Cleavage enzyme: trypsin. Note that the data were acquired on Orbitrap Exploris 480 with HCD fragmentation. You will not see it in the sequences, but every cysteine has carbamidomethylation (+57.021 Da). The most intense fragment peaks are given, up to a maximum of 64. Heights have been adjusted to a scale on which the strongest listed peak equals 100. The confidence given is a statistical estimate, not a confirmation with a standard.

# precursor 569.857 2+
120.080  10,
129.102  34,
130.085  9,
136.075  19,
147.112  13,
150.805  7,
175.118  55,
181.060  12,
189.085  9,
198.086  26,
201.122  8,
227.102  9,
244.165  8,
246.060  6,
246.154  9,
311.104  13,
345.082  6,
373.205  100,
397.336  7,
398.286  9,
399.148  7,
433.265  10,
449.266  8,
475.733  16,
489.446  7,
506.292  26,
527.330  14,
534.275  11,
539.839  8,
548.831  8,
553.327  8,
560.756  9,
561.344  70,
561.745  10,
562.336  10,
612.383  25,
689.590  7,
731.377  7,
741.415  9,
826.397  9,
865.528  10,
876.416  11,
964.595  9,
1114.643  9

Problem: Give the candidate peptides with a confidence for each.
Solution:
* KLREPLQVR (very strong, 99%)

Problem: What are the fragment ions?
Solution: 561.344 is p-NH3(2+); 175.118 is y1; 612.383 is y5; 527.330 is b4; 433.265 is b7(2+); 865.528 is b7; 398.286 is b3; 741.415 is y6; 964.595 is b8; 449.266 is y7(2+)

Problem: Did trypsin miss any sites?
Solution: Uncut after K1 and R3; total 2.

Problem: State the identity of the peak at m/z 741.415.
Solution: The signal at m/z 741.415 corresponds to y6, namely the last 6 residues (EPLQVR), charge 1+.